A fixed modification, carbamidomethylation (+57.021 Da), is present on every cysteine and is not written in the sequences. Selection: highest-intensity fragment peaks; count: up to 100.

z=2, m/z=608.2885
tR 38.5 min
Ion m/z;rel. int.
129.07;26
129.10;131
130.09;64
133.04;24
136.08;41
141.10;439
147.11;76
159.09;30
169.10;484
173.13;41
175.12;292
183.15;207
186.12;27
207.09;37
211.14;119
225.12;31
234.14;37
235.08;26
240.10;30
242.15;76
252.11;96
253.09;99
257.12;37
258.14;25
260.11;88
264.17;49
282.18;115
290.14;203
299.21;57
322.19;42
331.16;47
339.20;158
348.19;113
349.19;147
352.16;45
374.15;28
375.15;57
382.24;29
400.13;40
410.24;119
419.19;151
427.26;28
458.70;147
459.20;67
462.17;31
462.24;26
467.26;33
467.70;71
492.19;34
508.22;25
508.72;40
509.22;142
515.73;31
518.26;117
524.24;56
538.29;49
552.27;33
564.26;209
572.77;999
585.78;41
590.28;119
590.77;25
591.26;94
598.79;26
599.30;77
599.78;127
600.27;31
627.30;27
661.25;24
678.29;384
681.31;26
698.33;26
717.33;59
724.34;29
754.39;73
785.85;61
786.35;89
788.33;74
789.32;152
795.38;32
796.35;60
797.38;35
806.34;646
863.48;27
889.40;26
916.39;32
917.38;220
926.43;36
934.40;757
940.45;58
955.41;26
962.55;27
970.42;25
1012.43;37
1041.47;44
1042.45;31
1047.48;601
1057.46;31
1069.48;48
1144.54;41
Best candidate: APLQQCVEDR (confident)
PTMs: only the fixed ones
Elemental formula: C49H82N16O18S
Theoretical neutral mass: 1214.5714 Da
Protein match: Condensin complex subunit 2 (Ncaph, A0A9J7JTW2)
Organism: Cricetulus griseus
Observed mass: 1214.562 Da
Peak assignments:
ion	m/z
y1 +R	175.12
y2 +D	290.14
y3 +E	419.19
y4 +V	518.26
y5 +C	678.29
y6 +Q	806.34
y7 +Q	934.40
y7++	467.70
y8 +L	1047.48
y8++	524.24
y9 +P	1144.54
y9++	572.77
b2 +AP	169.10
b3 +L	282.18
b4 +Q	410.24
b5 +Q	538.29
b6 +C	698.33
b8 +VE	926.43
b9 +D	1041.47
y6-H2O	788.33
y6-NH3	789.32
y7-H2O	916.39
y7-NH3	917.38
y7-H2O++	458.70
y7-NH3++	459.20
y8-NH3++	515.73
y9-NH3++	564.26
b3-H2O	264.17
b6-NH3	681.31
a2	141.10
a4	382.24
prec-NH3++	599.78
int. PL-CO	183.15
int. PL	211.14
int. LQ	242.15
int. QQ	257.12
int. CV	260.11
int. PLQ	339.20
int. PLQQ	467.26
C(cam) immonium	133.04

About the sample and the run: In terms of species, the sample is from Cricetulus griseus. Recorded for this sample: strain: CHO-K1 (monoclonal antibody producing); material: cells; medium: SFM-II; treatment: temperature shift to 31 °C. Protease for the digest: trypsin. Instrument: Orbitrap Eclipse, HCD.